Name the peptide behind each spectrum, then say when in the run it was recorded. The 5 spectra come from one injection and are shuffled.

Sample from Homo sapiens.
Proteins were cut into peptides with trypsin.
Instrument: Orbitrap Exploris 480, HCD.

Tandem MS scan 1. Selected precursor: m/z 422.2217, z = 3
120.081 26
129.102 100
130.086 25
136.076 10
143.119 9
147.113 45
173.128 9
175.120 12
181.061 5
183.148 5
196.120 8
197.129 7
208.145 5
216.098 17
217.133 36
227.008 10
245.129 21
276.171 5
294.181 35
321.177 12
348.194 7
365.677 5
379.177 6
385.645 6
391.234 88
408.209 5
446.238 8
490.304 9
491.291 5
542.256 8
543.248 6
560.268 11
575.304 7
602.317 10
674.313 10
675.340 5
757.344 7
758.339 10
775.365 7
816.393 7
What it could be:
  SQKTDNTVPFK, probability 99%
Fragment annotation:
120.081 26 imm F
129.102 100 y(1)-18
130.086 25 y(1)-17
136.076 10 none
143.119 9 none
147.113 45 y(1)
173.128 9 none
175.120 12 none
181.061 5 none
183.148 5 none
196.120 8 y(3)(2+)
197.129 7 int(VP)
208.145 5 none
216.098 17 b(2)
217.133 36 int(PF-28)
227.008 10 none
245.129 21 int(PF)
276.171 5 y(2)-18
294.181 35 y(2)
321.177 12 none
348.194 7 none
365.677 5 none
379.177 6 b(7)-18(2+)
385.645 6 none
391.234 88 y(3)
408.209 5 none
446.238 8 none
490.304 9 y(4)
491.291 5 none
542.256 8 b(5)-18
543.248 6 none
560.268 11 b(5)
575.304 7 none
602.317 10 none
674.313 10 b(6)
675.340 5 none
757.344 7 b(7)-18
758.339 10 b(7)-17
775.365 7 b(7)
816.393 7 none
tR = 12.9 min

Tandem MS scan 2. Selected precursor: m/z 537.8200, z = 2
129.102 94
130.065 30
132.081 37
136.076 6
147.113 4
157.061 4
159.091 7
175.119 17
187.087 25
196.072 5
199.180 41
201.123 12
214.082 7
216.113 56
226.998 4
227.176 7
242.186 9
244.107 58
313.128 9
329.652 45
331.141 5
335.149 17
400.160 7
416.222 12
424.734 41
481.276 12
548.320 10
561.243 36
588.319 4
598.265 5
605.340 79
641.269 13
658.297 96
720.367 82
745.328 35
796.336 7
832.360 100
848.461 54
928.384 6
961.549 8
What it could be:
  LLKDGPLYR, probability 99%
Fragment annotation:
129.102 94 none
130.065 30 none
132.081 37 none
136.076 6 imm Y
147.113 4 none
157.061 4 none
159.091 7 none
175.119 17 y(1)
187.087 25 none
196.072 5 none
199.180 41 a(2)
201.123 12 none
214.082 7 none
216.113 56 none
226.998 4 none
227.176 7 b(2)
242.186 9 none
244.107 58 none
313.128 9 none
329.652 45 none
331.141 5 none
335.149 17 none
400.160 7 none
416.222 12 y(7)-17(2+)
424.734 41 y(7)(2+)
481.276 12 y(8)(2+)
548.320 10 y(4)
561.243 36 none
588.319 4 y(5)-17
598.265 5 none
605.340 79 y(5)
641.269 13 none
658.297 96 none
720.367 82 y(6)
745.328 35 none
796.336 7 none
832.360 100 none
848.461 54 y(7)
928.384 6 none
961.549 8 y(8)
tR = 20.7 min

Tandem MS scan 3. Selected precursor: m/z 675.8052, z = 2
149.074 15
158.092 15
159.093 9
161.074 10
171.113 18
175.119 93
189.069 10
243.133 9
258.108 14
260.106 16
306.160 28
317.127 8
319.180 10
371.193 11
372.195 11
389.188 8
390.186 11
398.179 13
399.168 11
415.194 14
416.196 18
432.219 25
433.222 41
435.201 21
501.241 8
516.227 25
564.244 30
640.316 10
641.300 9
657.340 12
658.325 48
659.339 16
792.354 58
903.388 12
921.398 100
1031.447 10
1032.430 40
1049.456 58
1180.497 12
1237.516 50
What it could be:
  LGMQEDLEEMR, probability 99%
Fragment annotation:
149.074 15 none
158.092 15 y(1)-17
159.093 9 none
161.074 10 int(GM-28)
171.113 18 b(2)
175.119 93 y(1)
189.069 10 int(GM)
243.133 9 int(LE)
258.108 14 int(QE)
260.106 16 int(MQ)
306.160 28 y(2)
317.127 8 int(GMQ)
319.180 10 none
371.193 11 none
372.195 11 none
389.188 8 none
390.186 11 none
398.179 13 none
399.168 11 none
415.194 14 none
416.196 18 none
432.219 25 none
433.222 41 none
435.201 21 y(3)
501.241 8 none
516.227 25 y(8)-18(2+)
564.244 30 y(4)
640.316 10 none
641.300 9 none
657.340 12 none
658.325 48 none
659.339 16 none
792.354 58 y(6)
903.388 12 y(7)-18
921.398 100 y(7)
1031.447 10 y(8)-18
1032.430 40 y(8)-17
1049.456 58 y(8)
1180.497 12 y(9)
1237.516 50 y(10)
tR = 41.7 min

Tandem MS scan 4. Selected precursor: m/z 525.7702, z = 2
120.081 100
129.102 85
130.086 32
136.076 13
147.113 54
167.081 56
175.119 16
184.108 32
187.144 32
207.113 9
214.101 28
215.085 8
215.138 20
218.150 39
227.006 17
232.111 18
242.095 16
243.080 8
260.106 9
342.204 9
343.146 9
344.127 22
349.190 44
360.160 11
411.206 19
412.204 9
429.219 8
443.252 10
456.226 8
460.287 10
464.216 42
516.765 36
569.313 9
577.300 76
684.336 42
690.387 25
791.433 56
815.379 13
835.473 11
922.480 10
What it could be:
  QMTLLDMAK, probability 99%
Fragment annotation:
120.081 100 none
129.102 85 y(1)-18
130.086 32 y(1)-17
136.076 13 none
147.113 54 y(1)
167.081 56 none
175.119 16 none
184.108 32 none
187.144 32 int(TL-28)
207.113 9 none
214.101 28 none
215.085 8 none
215.138 20 int(TL)
218.150 39 y(2)
227.006 17 none
232.111 18 a(2)
242.095 16 b(2)-18
243.080 8 b(2)-17
260.106 9 b(2)
342.204 9 int(LLD)
343.146 9 b(3)-18
344.127 22 b(3)-17
349.190 44 y(3)
360.160 11 int(LDM)
411.206 19 none
412.204 9 none
429.219 8 none
443.252 10 int(TLLD)
456.226 8 b(4)-18
460.287 10 none
464.216 42 y(4)
516.765 36 prec-18(2+)
569.313 9 b(5)-18
577.300 76 y(5)
684.336 42 b(6)-18
690.387 25 y(6)
791.433 56 y(7)
815.379 13 b(7)-18
835.473 11 none
922.480 10 y(8)
tR = 44.6 min

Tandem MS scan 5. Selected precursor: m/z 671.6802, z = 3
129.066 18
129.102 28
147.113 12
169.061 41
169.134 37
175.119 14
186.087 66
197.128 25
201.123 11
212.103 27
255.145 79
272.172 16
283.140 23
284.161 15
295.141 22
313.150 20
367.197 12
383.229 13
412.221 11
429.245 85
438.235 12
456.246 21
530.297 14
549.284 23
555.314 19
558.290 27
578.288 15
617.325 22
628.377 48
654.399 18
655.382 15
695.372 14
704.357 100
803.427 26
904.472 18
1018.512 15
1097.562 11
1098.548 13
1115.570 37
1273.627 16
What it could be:
  GQPVSTAVSAPNTVSSTPGQK, probability 99%
Fragment annotation:
129.066 18 none
129.102 28 y(1)-18
147.113 12 y(1)
169.061 41 b(2)-17
169.134 37 int(PV-28)
175.119 14 none
186.087 66 b(2)
197.128 25 int(PV)
201.123 11 int(TV)
212.103 27 int(PN)
255.145 79 a(3)
272.172 16 none
283.140 23 b(3)
284.161 15 int(PVS)
295.141 22 int(PNT-18)
313.150 20 int(PNT)
367.197 12 none
383.229 13 none
412.221 11 y(4)-17
429.245 85 y(4)
438.235 12 none
456.246 21 int(PVSTA)
530.297 14 y(5)
549.284 23 y(11)-18(2+)
555.314 19 int(PVSTAV)
558.290 27 y(11)(2+)
578.288 15 none
617.325 22 y(6)
628.377 48 none
654.399 18 none
655.382 15 none
695.372 14 none
704.357 100 y(7)
803.427 26 y(8)
904.472 18 y(9)
1018.512 15 y(10)
1097.562 11 y(11)-18
1098.548 13 y(11)-17
1115.570 37 y(11)
1273.627 16 y(13)
tR = 24.8 min